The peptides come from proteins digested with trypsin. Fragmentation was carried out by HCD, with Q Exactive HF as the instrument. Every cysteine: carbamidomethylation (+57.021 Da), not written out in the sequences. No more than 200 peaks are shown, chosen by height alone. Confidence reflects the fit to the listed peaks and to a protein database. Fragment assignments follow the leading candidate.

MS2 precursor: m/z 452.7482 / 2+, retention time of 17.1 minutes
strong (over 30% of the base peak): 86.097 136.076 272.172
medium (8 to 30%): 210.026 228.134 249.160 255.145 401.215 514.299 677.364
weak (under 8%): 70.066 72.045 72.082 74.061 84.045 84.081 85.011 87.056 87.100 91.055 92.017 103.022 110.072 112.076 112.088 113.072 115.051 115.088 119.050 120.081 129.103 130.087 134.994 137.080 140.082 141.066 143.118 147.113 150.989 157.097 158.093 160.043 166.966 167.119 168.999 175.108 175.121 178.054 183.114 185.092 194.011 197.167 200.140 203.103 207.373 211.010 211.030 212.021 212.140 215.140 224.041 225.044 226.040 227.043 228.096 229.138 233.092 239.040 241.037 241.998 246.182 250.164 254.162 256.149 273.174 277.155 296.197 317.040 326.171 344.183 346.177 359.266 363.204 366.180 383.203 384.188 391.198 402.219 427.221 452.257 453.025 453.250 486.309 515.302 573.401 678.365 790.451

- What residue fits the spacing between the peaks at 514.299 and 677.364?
  They sit 163.065 apart, and that matches tyrosine (Y) (residue mass 163.063).

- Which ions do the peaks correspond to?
  y1 175.121, y2 272.172, y3 401.215, y4 514.299, y5 677.364, y6 790.451, b2 115.051, b3 228.134, b4 391.198, y1-17 158.093, y2-18 254.162, y2-17 255.145, y3-18 383.203, y3-17 384.188, a2 87.056, a3 200.140, a4 363.204, internal-LY-28 249.160, internal-LY 277.155, P immonium 70.066, E-18 immonium 84.045, L/I immonium 86.097, R-17 immonium 112.088, Y immonium 136.076, L/I immonium 13C 87.100, Y immonium 13C 137.080, b3 13C 229.138, internal-LY-28 13C 250.164, y2-17 13C 256.149, y2 13C 273.174, y3 13C 402.219, y4 13C 515.302, y5 13C 678.365

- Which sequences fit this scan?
  GGLYIEPR
Confidence: firm
Close rivals: -

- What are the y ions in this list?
  y1, y2, y3, y4, y5 and y6.

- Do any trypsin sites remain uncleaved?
  The peptide contains none.

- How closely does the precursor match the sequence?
  We calculate m/z 452.7480, so the error is +0.5 ppm.

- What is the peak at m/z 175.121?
  The peak at m/z 175.121 is the ion y1, which here means the last residue (R), charge 1+.